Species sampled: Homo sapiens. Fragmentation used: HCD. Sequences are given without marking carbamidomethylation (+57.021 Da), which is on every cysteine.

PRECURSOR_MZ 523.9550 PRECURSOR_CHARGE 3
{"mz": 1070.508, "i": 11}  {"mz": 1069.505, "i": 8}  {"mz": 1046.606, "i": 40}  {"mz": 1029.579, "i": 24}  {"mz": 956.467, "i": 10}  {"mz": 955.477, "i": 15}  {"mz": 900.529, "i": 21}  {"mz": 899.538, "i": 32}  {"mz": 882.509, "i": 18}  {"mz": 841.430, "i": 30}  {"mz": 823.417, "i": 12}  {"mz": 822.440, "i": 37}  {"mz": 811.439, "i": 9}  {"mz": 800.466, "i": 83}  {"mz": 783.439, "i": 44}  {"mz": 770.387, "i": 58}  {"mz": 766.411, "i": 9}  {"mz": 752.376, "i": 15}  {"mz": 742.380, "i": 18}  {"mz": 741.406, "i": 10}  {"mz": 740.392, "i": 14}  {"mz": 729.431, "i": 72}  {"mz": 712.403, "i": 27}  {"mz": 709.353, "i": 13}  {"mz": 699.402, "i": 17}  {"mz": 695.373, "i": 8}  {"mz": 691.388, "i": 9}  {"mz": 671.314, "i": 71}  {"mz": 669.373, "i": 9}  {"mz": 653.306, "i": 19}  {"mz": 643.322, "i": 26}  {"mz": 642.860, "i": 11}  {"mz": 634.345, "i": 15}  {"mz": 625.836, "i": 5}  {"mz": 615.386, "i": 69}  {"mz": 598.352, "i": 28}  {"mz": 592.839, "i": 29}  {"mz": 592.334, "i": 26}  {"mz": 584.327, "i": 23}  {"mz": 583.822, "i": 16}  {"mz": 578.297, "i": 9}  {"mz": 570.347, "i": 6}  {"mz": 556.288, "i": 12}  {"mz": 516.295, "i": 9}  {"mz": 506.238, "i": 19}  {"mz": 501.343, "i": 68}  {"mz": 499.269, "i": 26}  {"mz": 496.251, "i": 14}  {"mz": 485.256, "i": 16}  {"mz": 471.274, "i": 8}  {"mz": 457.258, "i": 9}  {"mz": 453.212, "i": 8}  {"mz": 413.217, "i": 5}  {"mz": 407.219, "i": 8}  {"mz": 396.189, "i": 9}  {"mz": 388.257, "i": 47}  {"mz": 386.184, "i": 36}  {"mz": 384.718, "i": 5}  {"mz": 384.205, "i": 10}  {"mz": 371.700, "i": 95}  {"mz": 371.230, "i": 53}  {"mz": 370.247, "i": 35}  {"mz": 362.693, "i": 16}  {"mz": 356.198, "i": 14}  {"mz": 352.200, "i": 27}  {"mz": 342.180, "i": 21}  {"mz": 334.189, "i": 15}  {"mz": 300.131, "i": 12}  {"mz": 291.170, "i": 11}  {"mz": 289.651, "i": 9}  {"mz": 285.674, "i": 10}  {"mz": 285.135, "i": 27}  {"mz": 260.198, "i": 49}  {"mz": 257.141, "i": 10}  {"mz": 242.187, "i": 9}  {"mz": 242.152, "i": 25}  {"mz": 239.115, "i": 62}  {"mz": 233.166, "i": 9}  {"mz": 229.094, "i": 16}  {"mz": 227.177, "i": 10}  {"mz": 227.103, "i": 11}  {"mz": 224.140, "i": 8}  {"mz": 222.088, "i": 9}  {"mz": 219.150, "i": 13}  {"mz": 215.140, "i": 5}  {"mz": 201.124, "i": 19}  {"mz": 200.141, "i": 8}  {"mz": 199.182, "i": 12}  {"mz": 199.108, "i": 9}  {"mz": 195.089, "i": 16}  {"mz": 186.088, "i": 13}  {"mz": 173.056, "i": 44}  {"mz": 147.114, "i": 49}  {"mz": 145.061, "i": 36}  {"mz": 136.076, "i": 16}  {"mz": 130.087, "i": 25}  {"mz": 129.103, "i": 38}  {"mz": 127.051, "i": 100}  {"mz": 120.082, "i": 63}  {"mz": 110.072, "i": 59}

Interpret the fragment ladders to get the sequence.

The precursor has m/z 523.9550 and charge 3+, which gives a neutral mass of 1568.843 Da.

The y series goes from the C-terminus, and its starting value is water plus a proton (19.018):
y1 147.114: +128.096 = K
y2 260.198: +113.084 = L/I
y3 388.257: +128.059 = Q
y4 501.343: +113.086 = L/I
y5 615.386: +114.043 = N
y6 729.431: +114.045 = N
y7 800.466: +71.035 = A
y8 899.538: +99.072 = V
y9 1046.606: +147.068 = F
MH+ - last y ion: 523.24 = a gap that this step does not resolve

From a start of one proton (1.007), the b ions read from the N-terminal end:
b2 173.056: +172.049 = a gap that fits D + G (order open)
b? 671.314: +498.258 = a gap that this step does not resolve
b? 770.387: +99.073 = V
b? 841.430: +71.043 = A
b? 955.477: +114.047 = N
b? 1069.505: +114.028 = N

From b 173.056, y 1046.606 and the neutral mass: 351.20 = a gap that this step does not resolve

Reading, N- to C-terminus: [172.049][351.20]FVANNLQLK (unresolved stretches are given as masses). I and L are not distinguished.

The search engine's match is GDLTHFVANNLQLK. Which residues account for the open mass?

172.049 Da is GD, whose residues add up to 172.048.
351.20 Da is LTH, whose residues add up to 351.191.
The whole peptide comes to 1568.831 Da, against 1568.843 measured.

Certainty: near certain, 99%
Fragment ions:
ion	m/z
y1	147.114
y2	260.198
y3	388.257
y4	501.343
y5	615.386
y6	729.431
y7	800.466
y8	899.538
y9	1046.606
y10++	592.334
y11++	642.860
y12++	699.402
b2	173.056
b6	671.314
b7	770.387
b8	841.430
b9	955.477
b10	1069.505
y1-H2O	129.103
y1-NH3	130.087
y2-H2O	242.187
y3-H2O	370.247
y3-NH3	371.230
y6-NH3	712.403
y7-NH3	783.439
y8-NH3	882.509
y9-NH3	1029.579
y10-NH3++	583.822
y11-NH3++	634.345
b5-H2O	506.238
b6-H2O	653.306
b7-H2O	752.376
b8-H2O	823.417
a2	145.061
a6	643.322
AN internal	186.088
LT internal	215.140
NN internal	229.094
TH internal	239.115
LQ internal	242.152
HF-CO internal	257.141
HF internal	285.135
ANN internal	300.131
LTH-H2O internal	334.189
NNL internal	342.180
LTH internal	352.200
NLQ internal	356.198
HFV internal	384.205
THF internal	386.184
ANNL internal	413.217
THFV internal	485.256
LTHF internal	499.269
Imm-H	110.072
Imm-F	120.082
y10++ 13C	592.839
b10 13C	1070.508